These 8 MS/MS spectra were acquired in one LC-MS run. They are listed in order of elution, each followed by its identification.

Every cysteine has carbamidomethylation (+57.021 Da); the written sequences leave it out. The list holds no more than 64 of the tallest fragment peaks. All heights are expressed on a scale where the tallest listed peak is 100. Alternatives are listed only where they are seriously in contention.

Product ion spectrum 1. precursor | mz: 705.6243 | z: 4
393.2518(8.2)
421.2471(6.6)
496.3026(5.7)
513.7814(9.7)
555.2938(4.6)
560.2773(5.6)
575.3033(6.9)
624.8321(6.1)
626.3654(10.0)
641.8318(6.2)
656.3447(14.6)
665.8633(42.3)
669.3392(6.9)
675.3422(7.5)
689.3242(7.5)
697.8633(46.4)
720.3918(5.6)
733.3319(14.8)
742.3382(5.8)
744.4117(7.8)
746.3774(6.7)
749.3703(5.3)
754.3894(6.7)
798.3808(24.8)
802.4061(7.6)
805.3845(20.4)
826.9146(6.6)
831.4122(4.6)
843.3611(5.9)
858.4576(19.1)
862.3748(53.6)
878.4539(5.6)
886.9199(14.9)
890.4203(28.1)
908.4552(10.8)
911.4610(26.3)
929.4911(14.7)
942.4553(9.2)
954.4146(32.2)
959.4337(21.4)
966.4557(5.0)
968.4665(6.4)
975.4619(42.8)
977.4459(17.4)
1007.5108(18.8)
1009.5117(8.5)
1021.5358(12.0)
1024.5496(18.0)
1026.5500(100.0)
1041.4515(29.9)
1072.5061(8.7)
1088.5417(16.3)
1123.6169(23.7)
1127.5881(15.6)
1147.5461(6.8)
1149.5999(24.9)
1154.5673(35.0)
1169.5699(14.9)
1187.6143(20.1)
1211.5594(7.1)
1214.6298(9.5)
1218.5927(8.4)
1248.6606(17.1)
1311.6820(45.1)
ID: SSIIQQHNLQVIM[+15.9949]PSTPANTFHALR (prob. 99%)
Fragment matches:
393.2518(8.2) "none"
421.2471(6.6) "none"
496.3026(5.7) "y4"
513.7814(9.7) "y9^2+"
555.2938(4.6) "y10-H2O^2+"
560.2773(5.6) "none"
575.3033(6.9) "b10^2+"
624.8321(6.1) "b11^2+"
626.3654(10.0) "none"
641.8318(6.2) "none"
656.3447(14.6) "y12^2+"
665.8633(42.3) "none"
669.3392(6.9) "none"
675.3422(7.5) "none"
689.3242(7.5) "none"
697.8633(46.4) "none"
720.3918(5.6) "none"
733.3319(14.8) "none"
742.3382(5.8) "none"
744.4117(7.8) "y6"
746.3774(6.7) "b13-NH3^2+"
749.3703(5.3) "none"
754.3894(6.7) "none"
798.3808(24.8) "none"
802.4061(7.6) "none"
805.3845(20.4) "none"
826.9146(6.6) "none"
831.4122(4.6) "none"
843.3611(5.9) "none"
858.4576(19.1) "y7"
862.3748(53.6) "none"
878.4539(5.6) "none"
886.9199(14.9) "none"
890.4203(28.1) "none"
908.4552(10.8) "b8"
911.4610(26.3) "none"
929.4911(14.7) "y8"
942.4553(9.2) "none"
954.4146(32.2) "none"
959.4337(21.4) "none"
966.4557(5.0) "none"
968.4665(6.4) "none"
975.4619(42.8) "none"
977.4459(17.4) "none"
1007.5108(18.8) "none"
1009.5117(8.5) "y9-NH3"
1021.5358(12.0) "b9"
1024.5496(18.0) "none"
1026.5500(100.0) "y9"
1041.4515(29.9) "none"
1072.5061(8.7) "none"
1088.5417(16.3) "none"
1123.6169(23.7) "none"
1127.5881(15.6) "y10"
1147.5461(6.8) "none"
1149.5999(24.9) "b10"
1154.5673(35.0) "none"
1169.5699(14.9) "none"
1187.6143(20.1) "none"
1211.5594(7.1) "none"
1214.6298(9.5) "y11"
1218.5927(8.4) "none"
1248.6606(17.1) "b11"
1311.6820(45.1) "y12"

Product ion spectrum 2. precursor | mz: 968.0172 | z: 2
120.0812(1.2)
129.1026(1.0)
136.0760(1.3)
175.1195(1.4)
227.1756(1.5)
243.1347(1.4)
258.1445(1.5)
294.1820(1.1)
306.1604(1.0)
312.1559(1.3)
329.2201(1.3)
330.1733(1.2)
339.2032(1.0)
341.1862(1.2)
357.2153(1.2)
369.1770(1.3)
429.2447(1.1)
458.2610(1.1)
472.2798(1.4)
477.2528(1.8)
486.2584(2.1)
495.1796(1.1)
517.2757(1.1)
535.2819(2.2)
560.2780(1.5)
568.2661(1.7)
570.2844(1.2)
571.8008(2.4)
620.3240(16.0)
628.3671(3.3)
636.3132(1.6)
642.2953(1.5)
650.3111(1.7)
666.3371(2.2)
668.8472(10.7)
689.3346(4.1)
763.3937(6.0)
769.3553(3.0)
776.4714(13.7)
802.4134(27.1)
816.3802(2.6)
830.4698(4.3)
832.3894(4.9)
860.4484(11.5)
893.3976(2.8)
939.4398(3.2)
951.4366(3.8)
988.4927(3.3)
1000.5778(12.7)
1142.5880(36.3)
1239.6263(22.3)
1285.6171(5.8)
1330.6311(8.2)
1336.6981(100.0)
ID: IESLGVPPPGSVPLDAMQK (prob. 90%)
Fragment matches:
120.0812(1.2) "none"
129.1026(1.0) "y1-H2O"
136.0760(1.3) "none"
175.1195(1.4) "none"
227.1756(1.5) "none"
243.1347(1.4) "b2"
258.1445(1.5) "y2-NH3"
294.1820(1.1) "int(VPP)"
306.1604(1.0) "none"
312.1559(1.3) "b3-H2O"
329.2201(1.3) "none"
330.1733(1.2) "none"
339.2032(1.0) "none"
341.1862(1.2) "none"
357.2153(1.2) "int(SLGV)"
369.1770(1.3) "none"
429.2447(1.1) "none"
458.2610(1.1) "none"
472.2798(1.4) "none"
477.2528(1.8) "y4"
486.2584(2.1) "none"
495.1796(1.1) "none"
517.2757(1.1) "none"
535.2819(2.2) "none"
560.2780(1.5) "none"
568.2661(1.7) "none"
570.2844(1.2) "none"
571.8008(2.4) "y11^2+"
620.3240(16.0) "y12^2+"
628.3671(3.3) "none"
636.3132(1.6) "none"
642.2953(1.5) "none"
650.3111(1.7) "none"
666.3371(2.2) "none"
668.8472(10.7) "y13^2+"
689.3346(4.1) "none"
763.3937(6.0) "none"
769.3553(3.0) "none"
776.4714(13.7) "none"
802.4134(27.1) "y7"
816.3802(2.6) "none"
830.4698(4.3) "none"
832.3894(4.9) "none"
860.4484(11.5) "none"
893.3976(2.8) "none"
939.4398(3.2) "none"
951.4366(3.8) "none"
988.4927(3.3) "none"
1000.5778(12.7) "none"
1142.5880(36.3) "y11"
1239.6263(22.3) "y12"
1285.6171(5.8) "none"
1330.6311(8.2) "none"
1336.6981(100.0) "y13"

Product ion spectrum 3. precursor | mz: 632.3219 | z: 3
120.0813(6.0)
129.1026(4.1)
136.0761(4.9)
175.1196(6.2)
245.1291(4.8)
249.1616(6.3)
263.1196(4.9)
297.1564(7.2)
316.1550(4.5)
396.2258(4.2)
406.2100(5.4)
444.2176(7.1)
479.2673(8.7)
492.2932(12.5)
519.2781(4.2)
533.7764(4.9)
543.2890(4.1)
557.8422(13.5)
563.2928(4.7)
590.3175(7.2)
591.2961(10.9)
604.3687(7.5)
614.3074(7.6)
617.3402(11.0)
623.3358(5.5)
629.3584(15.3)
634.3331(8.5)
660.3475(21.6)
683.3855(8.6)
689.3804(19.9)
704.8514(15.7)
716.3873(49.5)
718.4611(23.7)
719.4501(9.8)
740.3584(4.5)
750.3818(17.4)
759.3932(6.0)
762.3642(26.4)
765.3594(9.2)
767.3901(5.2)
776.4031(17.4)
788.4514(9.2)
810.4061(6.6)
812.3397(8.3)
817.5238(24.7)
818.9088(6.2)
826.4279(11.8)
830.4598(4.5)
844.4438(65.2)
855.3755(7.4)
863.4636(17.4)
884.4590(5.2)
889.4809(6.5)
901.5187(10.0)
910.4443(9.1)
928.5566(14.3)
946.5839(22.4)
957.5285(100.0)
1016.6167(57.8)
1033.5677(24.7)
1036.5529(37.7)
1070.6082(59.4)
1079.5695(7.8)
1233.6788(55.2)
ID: MSQTDVYLLQSHGLFR (prob. 99%)
Fragment matches:
120.0813(6.0) "imm F"
129.1026(4.1) "none"
136.0761(4.9) "imm Y"
175.1196(6.2) "y1"
245.1291(4.8) "none"
249.1616(6.3) "none"
263.1196(4.9) "none"
297.1564(7.2) "none"
316.1550(4.5) "none"
396.2258(4.2) "none"
406.2100(5.4) "none"
444.2176(7.1) "none"
479.2673(8.7) "y8^2+"
492.2932(12.5) "y4"
519.2781(4.2) "none"
533.7764(4.9) "none"
543.2890(4.1) "none"
557.8422(13.5) "none"
563.2928(4.7) "none"
590.3175(7.2) "none"
591.2961(10.9) "none"
604.3687(7.5) "none"
614.3074(7.6) "none"
617.3402(11.0) "y10^2+"
623.3358(5.5) "none"
629.3584(15.3) "y5"
634.3331(8.5) "none"
660.3475(21.6) "none"
683.3855(8.6) "none"
689.3804(19.9) "none"
704.8514(15.7) "none"
716.3873(49.5) "y6"
718.4611(23.7) "none"
719.4501(9.8) "none"
740.3584(4.5) "none"
750.3818(17.4) "none"
759.3932(6.0) "none"
762.3642(26.4) "none"
765.3594(9.2) "none"
767.3901(5.2) "none"
776.4031(17.4) "none"
788.4514(9.2) "none"
810.4061(6.6) "none"
812.3397(8.3) "none"
817.5238(24.7) "none"
818.9088(6.2) "none"
826.4279(11.8) "y7-H2O"
830.4598(4.5) "none"
844.4438(65.2) "y7"
855.3755(7.4) "none"
863.4636(17.4) "none"
884.4590(5.2) "none"
889.4809(6.5) "none"
901.5187(10.0) "none"
910.4443(9.1) "none"
928.5566(14.3) "none"
946.5839(22.4) "none"
957.5285(100.0) "y8"
1016.6167(57.8) "none"
1033.5677(24.7) "none"
1036.5529(37.7) "none"
1070.6082(59.4) "y9"
1079.5695(7.8) "none"
1233.6788(55.2) "y10"

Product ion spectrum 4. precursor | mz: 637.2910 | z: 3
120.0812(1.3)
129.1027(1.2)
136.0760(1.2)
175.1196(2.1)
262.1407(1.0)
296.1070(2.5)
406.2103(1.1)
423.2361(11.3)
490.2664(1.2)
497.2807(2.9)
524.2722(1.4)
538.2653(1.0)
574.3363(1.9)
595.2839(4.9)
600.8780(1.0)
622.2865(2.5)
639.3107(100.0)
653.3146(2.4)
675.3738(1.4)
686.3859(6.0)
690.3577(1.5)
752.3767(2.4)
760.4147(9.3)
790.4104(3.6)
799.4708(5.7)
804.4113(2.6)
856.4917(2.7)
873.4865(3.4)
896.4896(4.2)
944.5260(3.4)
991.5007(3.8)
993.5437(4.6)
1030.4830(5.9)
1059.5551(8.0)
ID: CYEDALKDYVEYVDK (prob. 90%)
Fragment matches:
120.0812(1.3) "none"
129.1027(1.2) "y1-H2O"
136.0760(1.2) "imm Y"
175.1196(2.1) "none"
262.1407(1.0) "y2"
296.1070(2.5) "a2"
406.2103(1.1) "none"
423.2361(11.3) "none"
490.2664(1.2) "none"
497.2807(2.9) "none"
524.2722(1.4) "y4"
538.2653(1.0) "none"
574.3363(1.9) "none"
595.2839(4.9) "none"
600.8780(1.0) "none"
622.2865(2.5) "none"
639.3107(100.0) "none"
653.3146(2.4) "y5"
675.3738(1.4) "none"
686.3859(6.0) "none"
690.3577(1.5) "none"
752.3767(2.4) "y6"
760.4147(9.3) "none"
790.4104(3.6) "none"
799.4708(5.7) "none"
804.4113(2.6) "none"
856.4917(2.7) "none"
873.4865(3.4) "none"
896.4896(4.2) "none"
944.5260(3.4) "none"
991.5007(3.8) "none"
993.5437(4.6) "none"
1030.4830(5.9) "y8"
1059.5551(8.0) "none"

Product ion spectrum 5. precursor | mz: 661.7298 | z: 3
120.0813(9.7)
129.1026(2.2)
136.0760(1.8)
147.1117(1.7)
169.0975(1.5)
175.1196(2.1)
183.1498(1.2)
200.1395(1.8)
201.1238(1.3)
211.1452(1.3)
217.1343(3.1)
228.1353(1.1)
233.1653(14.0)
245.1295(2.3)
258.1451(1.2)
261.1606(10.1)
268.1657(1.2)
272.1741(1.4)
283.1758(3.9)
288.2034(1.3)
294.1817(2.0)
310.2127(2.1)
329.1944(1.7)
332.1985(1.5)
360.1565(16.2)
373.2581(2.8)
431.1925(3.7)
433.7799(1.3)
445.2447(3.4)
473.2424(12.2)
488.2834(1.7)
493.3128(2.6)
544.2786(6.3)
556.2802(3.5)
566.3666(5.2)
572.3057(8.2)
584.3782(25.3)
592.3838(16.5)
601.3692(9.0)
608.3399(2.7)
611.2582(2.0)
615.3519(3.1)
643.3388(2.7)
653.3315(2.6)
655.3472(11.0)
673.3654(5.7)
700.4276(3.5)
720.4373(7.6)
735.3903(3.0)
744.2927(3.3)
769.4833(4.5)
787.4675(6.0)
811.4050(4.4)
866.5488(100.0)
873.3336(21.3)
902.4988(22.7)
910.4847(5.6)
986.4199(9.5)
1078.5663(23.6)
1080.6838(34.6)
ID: FLAPFDLVTIPGKPLVQK (prob. 90%)
Fragment matches:
120.0813(9.7) "imm F"
129.1026(2.2) "y1-H2O"
136.0760(1.8) "none"
147.1117(1.7) "y1"
169.0975(1.5) "int(AP)"
175.1196(2.1) "none"
183.1498(1.2) "int(IP-CO)"
200.1395(1.8) "int(VQ-CO)"
201.1238(1.3) "int(VT)"
211.1452(1.3) "int(IP)"
217.1343(3.1) "int(PF-CO)"
228.1353(1.1) "int(VQ)"
233.1653(14.0) "a2"
245.1295(2.3) "int(PF)"
258.1451(1.2) "y2-NH3"
261.1606(10.1) "b2"
268.1657(1.2) "int(IPG)"
272.1741(1.4) "none"
283.1758(3.9) "int(PGK)"
288.2034(1.3) "none"
294.1817(2.0) "none"
310.2127(2.1) "int(PLV)"
329.1944(1.7) "none"
332.1985(1.5) "b3"
360.1565(16.2) "int(PFD)"
373.2581(2.8) "none"
431.1925(3.7) "int(APFD)"
433.7799(1.3) "y8^2+"
445.2447(3.4) "none"
473.2424(12.2) "int(PFDL)"
488.2834(1.7) "none"
493.3128(2.6) "int(PGKPL)"
544.2786(6.3) "none"
556.2802(3.5) "none"
566.3666(5.2) "none"
572.3057(8.2) "int(PFDLV)"
584.3782(25.3) "y5"
592.3838(16.5) "int(PGKPLV)"
601.3692(9.0) "none"
608.3399(2.7) "none"
611.2582(2.0) "none"
615.3519(3.1) "none"
643.3388(2.7) "none"
653.3315(2.6) "none"
655.3472(11.0) "none"
673.3654(5.7) "none"
700.4276(3.5) "none"
720.4373(7.6) "none"
735.3903(3.0) "none"
744.2927(3.3) "none"
769.4833(4.5) "none"
787.4675(6.0) "none"
811.4050(4.4) "none"
866.5488(100.0) "y8"
873.3336(21.3) "none"
902.4988(22.7) "none"
910.4847(5.6) "none"
986.4199(9.5) "none"
1078.5663(23.6) "none"
1080.6838(34.6) "y10"

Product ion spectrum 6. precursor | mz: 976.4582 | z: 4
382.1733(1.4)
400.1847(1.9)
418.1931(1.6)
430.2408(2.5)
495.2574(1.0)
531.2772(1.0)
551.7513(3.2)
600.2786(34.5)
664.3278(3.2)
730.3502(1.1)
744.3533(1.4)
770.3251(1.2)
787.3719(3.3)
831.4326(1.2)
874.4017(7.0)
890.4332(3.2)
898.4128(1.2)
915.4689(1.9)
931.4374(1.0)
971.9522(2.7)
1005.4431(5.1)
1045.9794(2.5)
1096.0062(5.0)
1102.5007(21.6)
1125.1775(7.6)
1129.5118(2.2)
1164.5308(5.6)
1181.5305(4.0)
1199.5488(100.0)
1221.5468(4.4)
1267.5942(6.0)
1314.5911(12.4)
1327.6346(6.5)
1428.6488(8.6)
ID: TSTGAIFNNAAQVWNHTFYFSSMKPPMSGGGGEPTGR (prob. 90%)
Fragment matches:
382.1733(1.4) "none"
400.1847(1.9) "b5-H2O"
418.1931(1.6) "b5"
430.2408(2.5) "y4"
495.2574(1.0) "none"
531.2772(1.0) "b6"
551.7513(3.2) "y12^2+"
600.2786(34.5) "y13^2+"
664.3278(3.2) "y14^2+"
730.3502(1.1) "y8"
744.3533(1.4) "none"
770.3251(1.2) "none"
787.3719(3.3) "y9"
831.4326(1.2) "none"
874.4017(7.0) "y10"
890.4332(3.2) "none"
898.4128(1.2) "none"
915.4689(1.9) "none"
931.4374(1.0) "none"
971.9522(2.7) "y19^2+"
1005.4431(5.1) "y11"
1045.9794(2.5) "none"
1096.0062(5.0) "y21^2+"
1102.5007(21.6) "y12"
1125.1775(7.6) "none"
1129.5118(2.2) "none"
1164.5308(5.6) "y22^2+"
1181.5305(4.0) "y13-H2O"
1199.5488(100.0) "y13"
1221.5468(4.4) "y23^2+"
1267.5942(6.0) "none"
1314.5911(12.4) "y24^2+"
1327.6346(6.5) "y14"
1428.6488(8.6) "none"

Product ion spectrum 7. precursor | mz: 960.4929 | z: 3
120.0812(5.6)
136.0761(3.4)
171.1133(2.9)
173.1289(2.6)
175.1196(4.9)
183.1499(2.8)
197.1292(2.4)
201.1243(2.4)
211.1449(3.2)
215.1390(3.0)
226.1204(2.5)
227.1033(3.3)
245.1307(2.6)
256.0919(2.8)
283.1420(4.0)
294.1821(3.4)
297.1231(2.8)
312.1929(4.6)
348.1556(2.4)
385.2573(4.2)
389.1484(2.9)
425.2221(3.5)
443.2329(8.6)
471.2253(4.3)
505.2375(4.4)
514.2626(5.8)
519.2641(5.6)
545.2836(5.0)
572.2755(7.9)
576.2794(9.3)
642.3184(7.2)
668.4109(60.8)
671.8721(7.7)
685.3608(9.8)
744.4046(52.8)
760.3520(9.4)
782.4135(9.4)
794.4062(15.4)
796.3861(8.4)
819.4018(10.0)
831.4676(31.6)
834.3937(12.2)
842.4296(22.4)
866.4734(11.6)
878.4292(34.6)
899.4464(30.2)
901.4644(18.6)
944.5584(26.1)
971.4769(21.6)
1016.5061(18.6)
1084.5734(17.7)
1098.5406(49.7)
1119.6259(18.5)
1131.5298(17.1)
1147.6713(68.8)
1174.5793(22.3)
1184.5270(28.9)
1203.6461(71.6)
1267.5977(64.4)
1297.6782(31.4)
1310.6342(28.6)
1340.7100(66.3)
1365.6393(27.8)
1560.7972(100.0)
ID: TPIMELSTFEGLGYHCVIYPVSPLR (prob. 98%)
Fragment matches:
120.0812(5.6) "imm F"
136.0761(3.4) "imm Y"
171.1133(2.9) "a2"
173.1289(2.6) "none"
175.1196(4.9) "y1"
183.1499(2.8) "none"
197.1292(2.4) "none"
201.1243(2.4) "none"
211.1449(3.2) "none"
215.1390(3.0) "none"
226.1204(2.5) "none"
227.1033(3.3) "none"
245.1307(2.6) "none"
256.0919(2.8) "none"
283.1420(4.0) "none"
294.1821(3.4) "b3-H2O"
297.1231(2.8) "none"
312.1929(4.6) "b3"
348.1556(2.4) "none"
385.2573(4.2) "y3"
389.1484(2.9) "none"
425.2221(3.5) "b4-H2O"
443.2329(8.6) "b4"
471.2253(4.3) "int(PIME)"
505.2375(4.4) "none"
514.2626(5.8) "none"
519.2641(5.6) "none"
545.2836(5.0) "none"
572.2755(7.9) "b5"
576.2794(9.3) "none"
642.3184(7.2) "none"
668.4109(60.8) "y6"
671.8721(7.7) "none"
685.3608(9.8) "b6"
744.4046(52.8) "none"
760.3520(9.4) "none"
782.4135(9.4) "none"
794.4062(15.4) "none"
796.3861(8.4) "none"
819.4018(10.0) "none"
831.4676(31.6) "y7"
834.3937(12.2) "none"
842.4296(22.4) "none"
866.4734(11.6) "none"
878.4292(34.6) "none"
899.4464(30.2) "none"
901.4644(18.6) "none"
944.5584(26.1) "y8"
971.4769(21.6) "none"
1016.5061(18.6) "none"
1084.5734(17.7) "none"
1098.5406(49.7) "none"
1119.6259(18.5) "none"
1131.5298(17.1) "b10-H2O"
1147.6713(68.8) "none"
1174.5793(22.3) "none"
1184.5270(28.9) "none"
1203.6461(71.6) "y10"
1267.5977(64.4) "none"
1297.6782(31.4) "none"
1310.6342(28.6) "none"
1340.7100(66.3) "y11"
1365.6393(27.8) "none"
1560.7972(100.0) "y13"

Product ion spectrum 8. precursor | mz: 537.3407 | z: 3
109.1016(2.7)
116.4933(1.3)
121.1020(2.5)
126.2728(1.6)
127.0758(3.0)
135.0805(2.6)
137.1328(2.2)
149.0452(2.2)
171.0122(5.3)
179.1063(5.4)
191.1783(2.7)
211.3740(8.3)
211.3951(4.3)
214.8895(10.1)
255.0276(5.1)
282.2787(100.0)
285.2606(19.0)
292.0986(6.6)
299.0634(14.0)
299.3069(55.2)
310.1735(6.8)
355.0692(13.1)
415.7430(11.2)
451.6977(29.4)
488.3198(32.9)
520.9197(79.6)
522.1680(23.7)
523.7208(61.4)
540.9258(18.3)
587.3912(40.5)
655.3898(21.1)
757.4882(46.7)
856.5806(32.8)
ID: TAVGLAAAVVAVVSLLR (prob. 90%)
Fragment matches:
109.1016(2.7) "none"
116.4933(1.3) "none"
121.1020(2.5) "none"
126.2728(1.6) "none"
127.0758(3.0) "none"
135.0805(2.6) "none"
137.1328(2.2) "none"
149.0452(2.2) "none"
171.0122(5.3) "none"
179.1063(5.4) "none"
191.1783(2.7) "none"
211.3740(8.3) "none"
211.3951(4.3) "none"
214.8895(10.1) "none"
255.0276(5.1) "none"
282.2787(100.0) "none"
285.2606(19.0) "none"
292.0986(6.6) "none"
299.0634(14.0) "none"
299.3069(55.2) "none"
310.1735(6.8) "none"
355.0692(13.1) "none"
415.7430(11.2) "none"
451.6977(29.4) "none"
488.3198(32.9) "y4"
520.9197(79.6) "none"
522.1680(23.7) "none"
523.7208(61.4) "none"
540.9258(18.3) "none"
587.3912(40.5) "y5"
655.3898(21.1) "b8"
757.4882(46.7) "y7"
856.5806(32.8) "none"

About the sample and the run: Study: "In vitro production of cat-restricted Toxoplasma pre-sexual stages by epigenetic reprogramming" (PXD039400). The study covers Homo sapiens and Toxoplasma gondii RH. Recorded for this sample: strain: RH AP2XII-1 mAID / AP2XI-2 mAID; material: infected human foreskin fibroblast cells; genotype: AP2XII-1 and AP2XI-2 conditional double knockdown (auxin-inducible degron); treatment: indole-3-acetic acid (AP2 depletion); time: 48 h; medium: DMEM with 10% fetal bovine serum. The proteins underwent trypsin digestion. MS/MS acquired on Q Exactive HF.